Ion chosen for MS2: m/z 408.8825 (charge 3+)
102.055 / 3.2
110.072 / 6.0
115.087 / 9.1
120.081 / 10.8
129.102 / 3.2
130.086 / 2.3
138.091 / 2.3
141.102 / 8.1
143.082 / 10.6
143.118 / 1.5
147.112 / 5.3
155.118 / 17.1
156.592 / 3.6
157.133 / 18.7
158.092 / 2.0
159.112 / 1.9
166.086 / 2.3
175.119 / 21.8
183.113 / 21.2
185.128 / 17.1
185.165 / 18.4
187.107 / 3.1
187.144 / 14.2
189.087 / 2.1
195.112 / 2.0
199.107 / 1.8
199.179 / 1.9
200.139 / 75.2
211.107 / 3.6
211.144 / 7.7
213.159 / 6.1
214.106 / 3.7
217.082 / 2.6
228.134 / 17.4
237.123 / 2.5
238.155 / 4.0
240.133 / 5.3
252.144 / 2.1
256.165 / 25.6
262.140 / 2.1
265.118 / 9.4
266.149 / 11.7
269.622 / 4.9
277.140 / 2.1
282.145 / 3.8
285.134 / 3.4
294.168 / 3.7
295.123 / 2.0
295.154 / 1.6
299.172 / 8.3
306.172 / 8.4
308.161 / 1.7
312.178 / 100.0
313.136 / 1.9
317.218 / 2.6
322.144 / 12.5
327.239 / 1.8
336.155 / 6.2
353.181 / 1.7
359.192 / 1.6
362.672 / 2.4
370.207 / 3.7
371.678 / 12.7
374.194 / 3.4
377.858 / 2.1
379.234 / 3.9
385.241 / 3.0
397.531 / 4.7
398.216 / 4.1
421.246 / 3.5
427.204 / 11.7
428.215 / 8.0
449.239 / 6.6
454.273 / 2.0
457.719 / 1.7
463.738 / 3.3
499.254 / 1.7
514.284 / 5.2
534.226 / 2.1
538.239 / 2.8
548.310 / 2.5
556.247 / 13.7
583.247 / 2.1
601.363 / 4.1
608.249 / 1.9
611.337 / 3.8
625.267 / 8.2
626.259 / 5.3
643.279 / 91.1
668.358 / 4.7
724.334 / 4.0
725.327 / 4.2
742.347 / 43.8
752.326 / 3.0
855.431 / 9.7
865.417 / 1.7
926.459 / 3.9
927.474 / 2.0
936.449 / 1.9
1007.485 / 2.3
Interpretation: NLAALVSEDHR
Confidence in the match: 0.99
Chemical formula: C51H85N17O18; Calculated mass: 1223.6258 Da; Precursor mass error: -0.1 ppm; Explained intensity: 71%
Assigned peaks: [(102.055, "imm E"), (110.072, "imm H"), (115.087, "int. AA-28"), (143.082, "int. AA"), (156.592, "y2^2"), (157.133, "int. LA-28"), (158.092, "y1-17"), (159.112, "int. VS-28"), (175.119, "y1"), (185.128, "int. LA"), (185.165, "int. LV-28"), (187.107, "int. VS"), (189.087, "int. SE-28"), (200.139, "a2"), (211.107, "b2-17"), (213.159, "int. LV"), (214.106, "y3^2"), (217.082, "int. SE"), (228.134, "b2"), (256.165, "int. LAA"), (269.622, "y4-18^2"), (282.145, "b3-17"), (294.168, "y2-18"), (295.154, "y2-17"), (299.172, "b3"), (312.178, "y2"), (313.136, "y5-18^2"), (322.144, "y5^2"), (353.181, "b4-17"), (362.672, "y6-18^2"), (370.207, "b4"), (371.678, "y6^2"), (427.204, "y3"), (428.215, "y7^2"), (463.738, "y8^2"), (499.254, "y9^2"), (538.239, "y4-18"), (556.247, "y4"), (625.267, "y5-18"), (643.279, "y5"), (724.334, "y6-18"), (725.327, "y6-17"), (742.347, "y6"), (855.431, "y7")]

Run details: Recorded for this sample: run type: standard. How were the ions fragmented? By HCD. Sample: chemically synthesised peptides.